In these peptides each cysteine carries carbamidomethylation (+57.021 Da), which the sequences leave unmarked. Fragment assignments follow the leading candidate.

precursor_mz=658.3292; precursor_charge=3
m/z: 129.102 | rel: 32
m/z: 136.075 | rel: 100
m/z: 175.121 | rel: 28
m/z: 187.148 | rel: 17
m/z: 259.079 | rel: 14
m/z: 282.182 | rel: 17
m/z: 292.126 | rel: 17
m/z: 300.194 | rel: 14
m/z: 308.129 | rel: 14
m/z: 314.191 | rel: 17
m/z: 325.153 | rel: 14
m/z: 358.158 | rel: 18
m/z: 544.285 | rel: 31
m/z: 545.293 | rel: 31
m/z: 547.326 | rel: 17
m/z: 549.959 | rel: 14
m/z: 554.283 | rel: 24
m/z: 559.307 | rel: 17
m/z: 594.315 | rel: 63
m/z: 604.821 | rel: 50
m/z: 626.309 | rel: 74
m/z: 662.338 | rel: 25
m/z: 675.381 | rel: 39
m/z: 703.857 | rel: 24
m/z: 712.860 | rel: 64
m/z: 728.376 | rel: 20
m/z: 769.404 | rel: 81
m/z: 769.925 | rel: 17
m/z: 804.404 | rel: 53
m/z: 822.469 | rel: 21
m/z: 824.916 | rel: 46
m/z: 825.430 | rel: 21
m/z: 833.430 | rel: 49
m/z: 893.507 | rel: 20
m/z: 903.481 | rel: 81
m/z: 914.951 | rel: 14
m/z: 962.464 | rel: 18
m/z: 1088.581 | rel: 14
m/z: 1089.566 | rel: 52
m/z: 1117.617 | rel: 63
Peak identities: 175.12 y1 +R, 604.82 y10++, 662.34 y11++ +D, 712.86 y12++ +T, 769.40 y13++ +L, 833.43 y14++ +Q, 914.95 y15++ +Y, 308.13 b3 +SGY, 728.38 y6-NH3, 962.46 y8-NH3, 1089.57 y9-H2O, 545.29 y9-H2O++, 703.86 y12-H2O++, 824.92 y14-NH3++, 136.08 immonium Y
Potential peptides: {"SGYQLTDTKAYGDRIER": "fairly confident"}
Modifications: none
Precursor mass error: +0.4 ppm
Share of listed intensity explained: 46%

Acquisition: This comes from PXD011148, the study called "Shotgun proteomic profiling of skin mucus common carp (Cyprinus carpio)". The biological material was derived from Cyprinus carpio. The study examines how common carp skin mucus proteins change after exposure to the ciliate parasite Ichthyophthirius multifiliis. Fish were exposed by cohabitation with naturally infected gourami, and their skin mucus was sampled at 1 and 9 days post-exposure, alongside non-exposed controls (3 fish per group). The sample: material: skin mucus; treatment: Ichthyophthirius multifiliis exposure by cohabitation; time: 1 day post-exposure; group: exposed 1 day. Protease: trypsin. What were the spectra measured on? TripleTOF 5600.